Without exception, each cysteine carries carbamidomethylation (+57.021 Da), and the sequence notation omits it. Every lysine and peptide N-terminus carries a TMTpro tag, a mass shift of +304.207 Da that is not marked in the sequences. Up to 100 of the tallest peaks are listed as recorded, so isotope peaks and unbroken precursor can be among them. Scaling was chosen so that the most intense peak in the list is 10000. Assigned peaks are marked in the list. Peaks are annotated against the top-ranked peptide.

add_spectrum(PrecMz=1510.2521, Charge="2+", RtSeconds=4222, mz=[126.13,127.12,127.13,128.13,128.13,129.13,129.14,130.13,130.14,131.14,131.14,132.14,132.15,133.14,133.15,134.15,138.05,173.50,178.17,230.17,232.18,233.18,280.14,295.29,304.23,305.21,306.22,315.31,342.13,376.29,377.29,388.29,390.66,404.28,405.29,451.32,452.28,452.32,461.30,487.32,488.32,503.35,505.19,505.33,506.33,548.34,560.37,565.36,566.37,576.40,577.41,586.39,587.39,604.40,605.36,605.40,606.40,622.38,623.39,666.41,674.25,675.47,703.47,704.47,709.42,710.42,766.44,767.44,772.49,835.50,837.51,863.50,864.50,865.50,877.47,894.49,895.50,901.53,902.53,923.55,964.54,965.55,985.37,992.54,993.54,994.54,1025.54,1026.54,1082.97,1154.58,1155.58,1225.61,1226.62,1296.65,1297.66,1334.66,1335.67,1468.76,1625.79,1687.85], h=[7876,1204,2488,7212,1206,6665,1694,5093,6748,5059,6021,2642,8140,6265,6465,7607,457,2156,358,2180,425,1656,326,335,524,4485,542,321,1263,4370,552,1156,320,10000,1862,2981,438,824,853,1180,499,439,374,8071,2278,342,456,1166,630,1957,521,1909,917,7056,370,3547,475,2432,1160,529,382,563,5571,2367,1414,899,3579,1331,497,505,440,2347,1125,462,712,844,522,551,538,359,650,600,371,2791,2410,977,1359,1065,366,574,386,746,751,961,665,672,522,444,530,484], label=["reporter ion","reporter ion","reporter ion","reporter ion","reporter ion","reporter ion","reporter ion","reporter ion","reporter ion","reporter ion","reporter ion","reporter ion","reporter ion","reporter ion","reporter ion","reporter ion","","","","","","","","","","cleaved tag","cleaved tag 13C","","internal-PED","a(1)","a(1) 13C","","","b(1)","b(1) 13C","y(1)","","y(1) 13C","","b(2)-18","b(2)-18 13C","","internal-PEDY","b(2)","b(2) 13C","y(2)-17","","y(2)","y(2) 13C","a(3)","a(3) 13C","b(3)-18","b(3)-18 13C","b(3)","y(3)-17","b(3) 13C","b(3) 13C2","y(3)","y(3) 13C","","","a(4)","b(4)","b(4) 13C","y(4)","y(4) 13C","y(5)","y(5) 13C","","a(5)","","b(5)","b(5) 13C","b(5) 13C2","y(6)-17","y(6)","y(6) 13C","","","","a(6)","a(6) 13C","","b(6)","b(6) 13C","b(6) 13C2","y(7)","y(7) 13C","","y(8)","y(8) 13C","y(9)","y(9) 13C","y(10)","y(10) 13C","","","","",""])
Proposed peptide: VTVVCEPEDYGAVAAEMQGSGNK (99%)
Calculated monoisotopic mass: 3018.4924 Da; Intensity explained: 90%; Protein: Bifunctional purine biosynthesis protein ATIC (Atic, O35567); Protein's organism: Rattus norvegicus; Order not shown by the fragments: P7-V13

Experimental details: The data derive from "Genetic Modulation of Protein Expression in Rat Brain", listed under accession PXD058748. The sample comes from Rattus norvegicus. Recorded for this sample: material: whole brain. Proteolytic enzyme: trypsin. Run on Orbitrap Fusion, fragmented with HCD.